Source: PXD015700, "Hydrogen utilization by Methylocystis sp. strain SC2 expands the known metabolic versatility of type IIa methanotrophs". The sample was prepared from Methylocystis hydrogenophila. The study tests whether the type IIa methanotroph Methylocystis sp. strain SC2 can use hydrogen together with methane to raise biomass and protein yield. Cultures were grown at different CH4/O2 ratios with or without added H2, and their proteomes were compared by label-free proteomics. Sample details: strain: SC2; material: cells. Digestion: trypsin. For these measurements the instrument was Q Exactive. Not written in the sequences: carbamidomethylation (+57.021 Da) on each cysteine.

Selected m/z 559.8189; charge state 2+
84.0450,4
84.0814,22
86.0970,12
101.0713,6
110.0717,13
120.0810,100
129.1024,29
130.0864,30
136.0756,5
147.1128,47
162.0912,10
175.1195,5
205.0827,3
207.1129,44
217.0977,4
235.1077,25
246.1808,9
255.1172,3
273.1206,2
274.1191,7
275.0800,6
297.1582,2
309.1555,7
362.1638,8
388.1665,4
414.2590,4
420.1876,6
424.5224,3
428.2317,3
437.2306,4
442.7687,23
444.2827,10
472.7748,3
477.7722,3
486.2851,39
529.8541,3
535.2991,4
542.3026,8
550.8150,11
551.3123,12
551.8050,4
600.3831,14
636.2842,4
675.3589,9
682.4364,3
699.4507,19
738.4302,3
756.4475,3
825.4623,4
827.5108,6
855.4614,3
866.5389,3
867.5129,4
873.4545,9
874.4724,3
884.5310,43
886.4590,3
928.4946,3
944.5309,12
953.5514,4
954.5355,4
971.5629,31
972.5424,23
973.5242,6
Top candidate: FSGQVRPTVK
Probability correct: 99%
PTMs: none; Theoretical neutral mass: 1117.6244 Da; Precursor mass error: -1.0 ppm; From protein: 3-hydroxydecanoyl-[acyl-carrier-protein] dehydratase (fabA, A0ABX6EIX5); Protein positions: 114-123
Ions assigned: 84.0450 -> immonium Q-NH3 | 84.0814 -> immonium K-NH3 | 101.0713 -> immonium Q | 120.0810 -> immonium F | 129.1024 -> y1-H2O | 130.0864 -> y1-NH3 | 147.1128 -> y1 | 207.1129 -> a2 | 217.0977 -> b2-H2O | 235.1077 -> b2 | 246.1808 -> y2 | 273.1206 -> internal-SGQ | 274.1191 -> b3-H2O | 414.2590 -> y7(2+) | 420.1876 -> b4 | 428.2317 -> b8-H2O(2+) | 437.2306 -> b8(2+) | 442.7687 -> y8(2+) | 444.2827 -> y4 | 477.7722 -> y9-NH3(2+) | 486.2851 -> y9(2+) | 550.8150 -> prec-H2O(2+) | 551.3123 -> prec-H2O(2+)+i | 600.3831 -> y5 | 675.3589 -> b6 | 699.4507 -> y6 | 827.5108 -> y7 | 873.4545 -> b8 | 884.5310 -> y8 | 953.5514 -> y9-H2O | 954.5355 -> y9-NH3 | 971.5629 -> y9